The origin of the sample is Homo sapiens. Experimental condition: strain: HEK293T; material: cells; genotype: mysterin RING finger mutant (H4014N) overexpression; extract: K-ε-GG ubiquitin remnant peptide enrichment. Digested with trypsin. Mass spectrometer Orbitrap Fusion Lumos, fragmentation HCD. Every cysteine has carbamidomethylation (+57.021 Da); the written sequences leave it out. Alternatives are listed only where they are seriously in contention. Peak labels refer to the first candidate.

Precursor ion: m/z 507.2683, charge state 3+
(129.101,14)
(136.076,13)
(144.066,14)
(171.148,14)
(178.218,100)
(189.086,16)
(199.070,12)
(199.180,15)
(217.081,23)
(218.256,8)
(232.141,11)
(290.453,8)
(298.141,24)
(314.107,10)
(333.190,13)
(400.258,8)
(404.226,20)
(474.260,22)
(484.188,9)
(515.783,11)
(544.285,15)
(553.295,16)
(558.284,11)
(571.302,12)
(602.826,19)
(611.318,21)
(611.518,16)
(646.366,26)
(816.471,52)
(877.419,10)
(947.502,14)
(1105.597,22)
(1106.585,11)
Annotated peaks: y2 +GR at 232.141, y3 +T at 333.190, y4 +A at 404.226, y5 +K[GG] at 646.366, y7 +GL at 816.471, y8 +M at 947.502, y8++ at 474.260, y10++ +GT at 553.295, y11++ +V at 602.826, b2 +DT at 217.081, y9-H2O++ at 515.783, y10-H2O++ at 544.285, b2-H2O at 199.070, b3-H2O at 298.141, a2 at 189.086
Sequence: DTVVGTMGLK[GG]ATGR, probability 0.99
Mods: a diglycine remnant of ubiquitin on K10
Chemical formula: C62H110N20O22S
Error: +0.4 ppm
Bond coverage: 9 of 13
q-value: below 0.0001
From protein: NAD-dependent protein deacylase sirtuin-6 (SIRT6, Q8N6T7)
Residues: 151-164
Species: Homo sapiens
Neutral mass: 1518.783 Da